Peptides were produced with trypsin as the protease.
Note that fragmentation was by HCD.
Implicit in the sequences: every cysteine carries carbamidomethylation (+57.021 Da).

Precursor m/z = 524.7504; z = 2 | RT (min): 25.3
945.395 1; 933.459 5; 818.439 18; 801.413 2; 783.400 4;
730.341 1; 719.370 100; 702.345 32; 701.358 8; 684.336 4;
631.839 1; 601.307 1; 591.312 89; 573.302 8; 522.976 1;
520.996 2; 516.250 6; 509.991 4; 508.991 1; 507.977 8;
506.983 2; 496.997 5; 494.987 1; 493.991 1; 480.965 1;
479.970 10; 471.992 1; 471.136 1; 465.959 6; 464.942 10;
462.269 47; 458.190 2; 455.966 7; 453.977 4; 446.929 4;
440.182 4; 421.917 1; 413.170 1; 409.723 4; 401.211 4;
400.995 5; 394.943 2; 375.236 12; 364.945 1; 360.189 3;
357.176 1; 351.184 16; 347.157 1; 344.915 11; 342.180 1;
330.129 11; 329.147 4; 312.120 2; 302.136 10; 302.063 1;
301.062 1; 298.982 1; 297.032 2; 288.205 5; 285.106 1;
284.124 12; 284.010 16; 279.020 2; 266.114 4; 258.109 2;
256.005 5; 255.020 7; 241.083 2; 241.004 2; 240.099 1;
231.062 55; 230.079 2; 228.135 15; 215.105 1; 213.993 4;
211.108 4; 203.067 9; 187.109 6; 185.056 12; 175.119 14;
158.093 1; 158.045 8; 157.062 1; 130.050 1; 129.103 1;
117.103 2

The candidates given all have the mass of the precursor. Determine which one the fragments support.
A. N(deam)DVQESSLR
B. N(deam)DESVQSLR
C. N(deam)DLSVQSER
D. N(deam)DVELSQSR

Answer: A
Matching the b and y ions to the spectrum gives 13 for A, 7 for B, 5 for C and 8 for D.

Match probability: 99%
Fragment assignments: y1-17 at 158.09; y1 at 175.12; DV-28 internal at 187.11; a2 at 203.07; DV internal at 215.11; VQ internal at 228.14; b2 at 231.06; QE-18 internal at 240.10; QE internal at 258.11; y2 at 288.21; a3 at 302.14; b3-18 at 312.12; b3 at 330.13; y6-18^2+ at 351.18; VQE internal at 357.18; y6^2+ at 360.19; y3 at 375.24; y7-17^2+ at 401.21; y7^2+ at 409.72; b4-18 at 440.18; b4 at 458.19; y4 at 462.27; y5-18 at 573.30; y5 at 591.31; y6-18 at 701.36; y6-17 at 702.35; y6 at 719.37; y7-17 at 801.41; y7 at 818.44; y8 at 933.46